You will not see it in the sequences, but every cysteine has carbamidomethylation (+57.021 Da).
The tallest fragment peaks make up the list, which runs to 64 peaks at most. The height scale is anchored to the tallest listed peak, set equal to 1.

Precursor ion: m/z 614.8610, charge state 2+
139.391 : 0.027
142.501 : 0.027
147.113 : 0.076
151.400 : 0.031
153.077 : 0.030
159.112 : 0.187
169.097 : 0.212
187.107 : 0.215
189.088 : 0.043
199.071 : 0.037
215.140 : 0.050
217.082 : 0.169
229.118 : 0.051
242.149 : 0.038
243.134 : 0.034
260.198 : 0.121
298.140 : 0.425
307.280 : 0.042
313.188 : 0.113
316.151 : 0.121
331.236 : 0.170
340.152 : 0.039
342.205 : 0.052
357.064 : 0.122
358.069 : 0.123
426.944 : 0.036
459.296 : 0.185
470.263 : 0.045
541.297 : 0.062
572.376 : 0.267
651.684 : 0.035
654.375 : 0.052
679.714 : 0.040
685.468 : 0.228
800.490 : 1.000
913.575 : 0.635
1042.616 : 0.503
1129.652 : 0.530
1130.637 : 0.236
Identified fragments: 147.113 y1; 159.112 a2; 169.097 b2-H2O; 187.107 b2; 189.088 int(SE-CO); 199.071 int(SE-H2O); 215.140 int(EI-CO); 217.082 int(SE); 229.118 int(ID); 242.149 int(LQ); 243.134 int(EI); 260.198 y2; 298.140 b3-H2O; 313.188 int(LQA); 316.151 b3; 331.236 y3; 342.205 int(IDI); 459.296 y4; 470.263 int(DILQ); 572.376 y5; 685.468 y6; 800.490 y7; 913.575 y8; 1042.616 y9; 1129.652 y10
Candidate sequences:
  VSEIDILQALK (confidence 0.99)
Modified residues: none
Precursor error: -0.0 ppm
Share of listed intensity explained: 86%
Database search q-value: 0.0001
Neutral mass: 1227.707 Da
Order taken from the database: none

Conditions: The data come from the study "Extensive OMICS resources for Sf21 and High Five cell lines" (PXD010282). Organisms in this study: Spodoptera frugiperda and Trichoplusia ni. enzyme=trypsin. Fragment m/z values are singly charged equivalents where a charge could be assigned, and as recorded otherwise.